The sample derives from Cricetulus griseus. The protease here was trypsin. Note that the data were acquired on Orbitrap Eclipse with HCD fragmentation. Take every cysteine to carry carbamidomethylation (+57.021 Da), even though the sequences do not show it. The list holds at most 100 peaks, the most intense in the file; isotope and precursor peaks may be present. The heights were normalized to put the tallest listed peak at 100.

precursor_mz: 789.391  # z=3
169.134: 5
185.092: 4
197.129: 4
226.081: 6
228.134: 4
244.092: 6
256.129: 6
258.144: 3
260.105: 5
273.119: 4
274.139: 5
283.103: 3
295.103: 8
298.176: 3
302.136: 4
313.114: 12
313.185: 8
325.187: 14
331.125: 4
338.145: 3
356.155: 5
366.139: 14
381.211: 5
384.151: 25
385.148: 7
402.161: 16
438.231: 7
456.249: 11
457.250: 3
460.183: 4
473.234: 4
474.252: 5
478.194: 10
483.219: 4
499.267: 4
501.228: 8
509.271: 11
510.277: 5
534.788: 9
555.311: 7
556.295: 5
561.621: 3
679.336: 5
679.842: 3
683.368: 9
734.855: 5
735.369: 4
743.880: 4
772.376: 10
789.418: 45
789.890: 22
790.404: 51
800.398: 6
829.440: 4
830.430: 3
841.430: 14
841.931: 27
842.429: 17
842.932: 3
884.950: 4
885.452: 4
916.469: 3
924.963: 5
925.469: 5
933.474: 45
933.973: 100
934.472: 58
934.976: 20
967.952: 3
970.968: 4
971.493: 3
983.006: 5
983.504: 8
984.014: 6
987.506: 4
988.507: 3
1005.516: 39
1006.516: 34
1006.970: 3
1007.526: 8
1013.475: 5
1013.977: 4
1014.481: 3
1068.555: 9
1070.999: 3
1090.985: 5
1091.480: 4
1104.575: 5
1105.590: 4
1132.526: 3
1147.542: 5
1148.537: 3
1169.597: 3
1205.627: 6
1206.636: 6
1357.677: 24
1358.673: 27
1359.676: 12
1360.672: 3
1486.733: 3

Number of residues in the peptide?
It has 22 residues.

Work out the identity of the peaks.
226.081: b2-H2O | 244.092: b2 | 256.129: int. ASP | 258.144: y2-NH3 | 273.119: int. NSA | 313.114: b3-H2O | 325.187: int. PVQ | 331.125: b3 | 381.211: int. VPSP | 384.151: b4-H2O | 402.161: b4 | 473.234: a5 | 483.219: b5-H2O | 501.228: b5 | 509.271: int. PSPVQ | 510.277: int. PSPVQ 13C | 679.336: y12 2+ | 679.842: y12 2+ 13C | 734.855: y13-NH3 2+ | 829.440: y7 | 841.430: y15 2+ | 841.931: y15 2+ 13C | 842.429: y15 2+ 13C2 | 842.932: y15 2+ 13C3 | 884.950: y16 2+ | 885.452: y16 2+ 13C | 916.469: y8 | 924.963: y17-NH3 2+ | 925.469: y17-NH3 2+ 13C | 933.474: y17 2+ | 933.973: y17 2+ 13C | 934.472: y17 2+ 13C2 | 934.976: y17 2+ 13C3 | 983.006: y18 2+ | 983.504: y18 2+ 13C | 984.014: y18 2+ 13C2 | 987.506: y9 | 988.507: y9 13C | 1147.542: y10 | 1148.537: y10 13C | 1357.677: y12 | 1358.673: y12 13C | 1359.676: y12 13C2 | 1360.672: y12 13C3

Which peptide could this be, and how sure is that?
ENSAVPSPVQPLCASPAKEEQK (secure)